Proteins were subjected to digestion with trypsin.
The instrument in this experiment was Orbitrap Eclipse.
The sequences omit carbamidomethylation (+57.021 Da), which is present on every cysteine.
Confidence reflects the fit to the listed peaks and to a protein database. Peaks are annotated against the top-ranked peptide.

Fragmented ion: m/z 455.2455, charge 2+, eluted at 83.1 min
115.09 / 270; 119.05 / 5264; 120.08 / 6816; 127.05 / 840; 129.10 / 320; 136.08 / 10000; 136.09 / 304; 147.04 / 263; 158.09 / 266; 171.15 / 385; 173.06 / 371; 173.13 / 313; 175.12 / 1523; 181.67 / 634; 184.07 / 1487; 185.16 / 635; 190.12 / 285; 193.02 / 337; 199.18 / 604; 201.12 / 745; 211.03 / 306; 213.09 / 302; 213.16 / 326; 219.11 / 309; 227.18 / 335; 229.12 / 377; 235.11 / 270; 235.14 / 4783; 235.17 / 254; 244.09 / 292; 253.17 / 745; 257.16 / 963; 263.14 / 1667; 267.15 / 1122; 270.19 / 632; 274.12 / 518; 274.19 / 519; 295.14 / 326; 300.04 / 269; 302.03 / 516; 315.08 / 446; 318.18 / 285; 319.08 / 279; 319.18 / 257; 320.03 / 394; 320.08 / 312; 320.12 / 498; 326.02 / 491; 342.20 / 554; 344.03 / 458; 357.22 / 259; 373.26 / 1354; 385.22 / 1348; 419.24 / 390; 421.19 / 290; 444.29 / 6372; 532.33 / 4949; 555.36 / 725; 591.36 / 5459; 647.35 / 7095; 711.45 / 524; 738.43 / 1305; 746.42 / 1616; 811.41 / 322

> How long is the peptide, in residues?
It has 7 residues.

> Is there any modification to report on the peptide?
Modifications to report: none.

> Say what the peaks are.
y3 +RPF at 419.24, y4 +L at 532.33, y6 +VD at 746.42, b2 +YV at 263.14, b5 +DLR at 647.35, a2 at 235.14, int(DL-CO) at 201.12, int(DL) at 229.12, int(LR) at 270.19, int(DLR) at 385.22, imm(F) at 120.08, imm(Y) at 136.08

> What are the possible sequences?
{"YVDLRPF": "strong, 95%"}

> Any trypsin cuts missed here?
Missed sites: 0.

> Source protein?
Uncharacterized protein Rv2411c (Rv2411c, P9WLA9), residues 451 to 457.

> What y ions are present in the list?
y3, y4 and y6.